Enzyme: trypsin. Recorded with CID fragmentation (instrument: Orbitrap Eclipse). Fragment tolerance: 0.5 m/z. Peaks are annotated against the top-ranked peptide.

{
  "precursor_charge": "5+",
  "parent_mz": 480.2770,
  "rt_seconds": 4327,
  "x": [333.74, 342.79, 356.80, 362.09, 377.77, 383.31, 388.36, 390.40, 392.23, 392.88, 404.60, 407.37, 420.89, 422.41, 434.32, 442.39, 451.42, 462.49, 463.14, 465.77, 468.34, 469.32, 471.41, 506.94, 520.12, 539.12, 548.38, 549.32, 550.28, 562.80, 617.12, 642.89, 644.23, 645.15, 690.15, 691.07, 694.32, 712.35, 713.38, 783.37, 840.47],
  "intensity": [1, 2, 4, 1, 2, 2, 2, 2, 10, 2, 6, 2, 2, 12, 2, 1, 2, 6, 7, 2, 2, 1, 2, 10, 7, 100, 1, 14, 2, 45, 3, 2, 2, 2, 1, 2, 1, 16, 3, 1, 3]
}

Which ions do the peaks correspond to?
377.77: y_3^2 | 506.94: y_5^2 | 539.12: y_8^3 | 562.80: y_9^3 | 617.12: y_10^3 | 434.32: b_1 | 549.32: b_2 | 712.35: b_3 | 392.23: b_4^2 | 840.47: b_5 | 468.34: b_6-H2O^2 | 550.28: b_2 iso1 | 713.38: b_3 iso1

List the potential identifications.
[TMTpro]-EDYAGLK[TMTpro]EEFRK[TMTpro]
ID confidence: 0.99

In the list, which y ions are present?
y3, y5, y8, y9 and y10.

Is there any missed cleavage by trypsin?
No cut occurred after K7 and R11, so the count is 2.

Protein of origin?
Glutathione S-transferase omega-1 (GSTO1, P78417), residues 137 to 148.

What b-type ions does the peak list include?
b1, b2, b3, b4 and b5.